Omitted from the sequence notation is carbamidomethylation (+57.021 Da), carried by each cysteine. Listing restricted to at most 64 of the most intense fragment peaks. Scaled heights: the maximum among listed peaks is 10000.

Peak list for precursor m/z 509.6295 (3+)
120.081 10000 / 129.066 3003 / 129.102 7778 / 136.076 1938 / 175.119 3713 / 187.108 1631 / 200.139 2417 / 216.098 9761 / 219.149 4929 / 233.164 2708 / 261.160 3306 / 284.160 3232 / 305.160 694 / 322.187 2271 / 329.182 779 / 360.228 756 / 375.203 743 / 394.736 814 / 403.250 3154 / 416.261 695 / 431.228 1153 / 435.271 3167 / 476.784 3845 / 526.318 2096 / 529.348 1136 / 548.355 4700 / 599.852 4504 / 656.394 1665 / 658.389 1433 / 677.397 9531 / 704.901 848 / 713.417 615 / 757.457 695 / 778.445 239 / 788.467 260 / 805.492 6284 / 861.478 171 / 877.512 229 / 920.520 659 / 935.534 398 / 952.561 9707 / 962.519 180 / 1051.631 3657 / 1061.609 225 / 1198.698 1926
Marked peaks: {"120.081": "imm. F", "216.098": "b2", "952.561": "y7", "677.397": "y5", "805.492": "y6", "548.355": "y4", "599.852": "y9++", "476.784": "y7++", "175.119": "y1", "1051.631": "y8", "261.160": "int. IF", "435.271": "y3", "403.250": "y6++", "233.164": "int. IF-CO", "322.187": "y2", "526.318": "y8++", "1198.698": "y9", "656.394": "y10++", "704.901": "y11-NH3++", "394.736": "y6-NH3++", "329.182": "b3", "360.228": "int. IFV", "375.203": "int. NIF", "305.160": "y2-NH3", "713.417": "y11++", "935.534": "y7-NH3", "788.467": "y6-NH3"}
Leading candidate: TNIFVFKELLFR
Estimated confidence: secure, 99%
Other possibilities: none in contention
Error: +0.6 ppm
Matched intensity: 74%
Bond coverage: 11 of 11
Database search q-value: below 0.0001
From protein: Rap guanine nucleotide exchange factor 6 (RAPGEF6, Q8TEU7)
Location: 610-621
Taxon: Homo sapiens
Precursor neutral mass: 1525.867 Da
Residues whose order the peaks leave open: none

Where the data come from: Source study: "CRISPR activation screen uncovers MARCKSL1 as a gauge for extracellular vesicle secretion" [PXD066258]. Sample origin: Homo sapiens. Enzymatic digestion was performed using trypsin. Method used for fragmentation: HCD.